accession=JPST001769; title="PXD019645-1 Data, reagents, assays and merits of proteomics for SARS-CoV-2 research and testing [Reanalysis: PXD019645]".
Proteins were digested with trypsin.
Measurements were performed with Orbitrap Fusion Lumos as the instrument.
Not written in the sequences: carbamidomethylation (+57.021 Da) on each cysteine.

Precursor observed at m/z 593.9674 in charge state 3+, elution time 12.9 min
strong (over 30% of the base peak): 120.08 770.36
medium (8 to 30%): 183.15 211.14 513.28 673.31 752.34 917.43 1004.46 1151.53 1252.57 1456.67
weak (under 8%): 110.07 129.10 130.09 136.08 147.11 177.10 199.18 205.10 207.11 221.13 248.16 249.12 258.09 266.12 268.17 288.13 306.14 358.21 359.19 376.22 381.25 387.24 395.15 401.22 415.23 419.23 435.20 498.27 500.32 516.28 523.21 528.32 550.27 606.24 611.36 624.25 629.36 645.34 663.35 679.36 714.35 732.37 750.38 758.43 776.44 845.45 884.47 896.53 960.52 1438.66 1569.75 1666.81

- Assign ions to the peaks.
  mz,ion
110.07,imm. H
120.08,imm. F
129.10,y1-H2O
130.09,y1-NH3
147.11,y1
177.10,int. GF-CO
183.15,a2
205.10,int. GF
211.14,b2
221.13,int. FT-CO
248.16,y2
249.12,int. FT
258.09,int. PC
266.12,int. HQ
268.17,int. PLG
288.13,int. GFT-H2O
306.14,int. GFT
358.21,y3-H2O
359.19,y3-NH3
376.22,y3
381.25,b4
395.15,int. PCH
415.23,int. PLGF
419.23,int. LGFT
500.32,a5
513.28,y4
516.28,int. PLGFT
523.21,int. PCHQ
528.32,b5
611.36,b6-H2O
624.25,int. PCHQT
629.36,b6
663.35,int. PLGFTF
673.31,y5
752.34,y6-H2O
758.43,b7-H2O
770.36,y6
845.45,b8-H2O
917.43,y7
1004.46,y8
1151.53,y9
1252.57,y10
1438.66,y12-H2O
1456.67,y12
1569.75,y13
1666.81,y14

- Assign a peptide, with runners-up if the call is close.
  1. LPLGFTFSFPCHQTK	firm, 99%

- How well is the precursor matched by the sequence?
  We calculate m/z 593.9677, so the error is -0.6 ppm.